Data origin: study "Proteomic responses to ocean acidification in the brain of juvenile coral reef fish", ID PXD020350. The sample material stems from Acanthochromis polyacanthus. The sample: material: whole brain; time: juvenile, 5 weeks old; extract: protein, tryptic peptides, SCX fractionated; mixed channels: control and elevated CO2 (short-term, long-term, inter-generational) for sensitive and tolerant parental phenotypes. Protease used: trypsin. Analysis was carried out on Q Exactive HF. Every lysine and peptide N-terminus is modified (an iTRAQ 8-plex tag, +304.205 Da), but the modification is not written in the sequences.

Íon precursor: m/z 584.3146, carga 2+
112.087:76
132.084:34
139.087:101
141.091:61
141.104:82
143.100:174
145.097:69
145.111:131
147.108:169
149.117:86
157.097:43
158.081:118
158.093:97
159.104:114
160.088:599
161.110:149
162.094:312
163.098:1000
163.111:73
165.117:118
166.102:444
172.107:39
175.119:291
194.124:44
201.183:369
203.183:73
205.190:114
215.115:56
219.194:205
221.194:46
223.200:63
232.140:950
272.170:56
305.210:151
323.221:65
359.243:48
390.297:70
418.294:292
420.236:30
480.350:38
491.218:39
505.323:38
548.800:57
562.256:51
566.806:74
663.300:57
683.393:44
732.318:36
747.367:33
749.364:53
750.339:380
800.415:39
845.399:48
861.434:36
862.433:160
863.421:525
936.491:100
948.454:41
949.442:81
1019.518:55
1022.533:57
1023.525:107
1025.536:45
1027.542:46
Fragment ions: 175.119 y1; 232.140 y2; 491.218 y5; 562.256 y6; 663.300 y7; 750.339 y8; 418.294 b1; 505.323 b2; 936.491 b7; 158.093 y1-NH3; 215.115 y2-NH3; 732.318 y8-H2O; 390.297 a1; 112.087 imm(R-NH3); 305.210 tag ion
Likeliest peptide: ISTASGDGR [0.99]
Elemental formula: C40[13C]7H82N15[15N]O18; Calculated mass: 1166.6198 Da; Error: -4.4 ppm; Explained intensity: 29%; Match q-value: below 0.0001; Observed mass: 1166.615 Da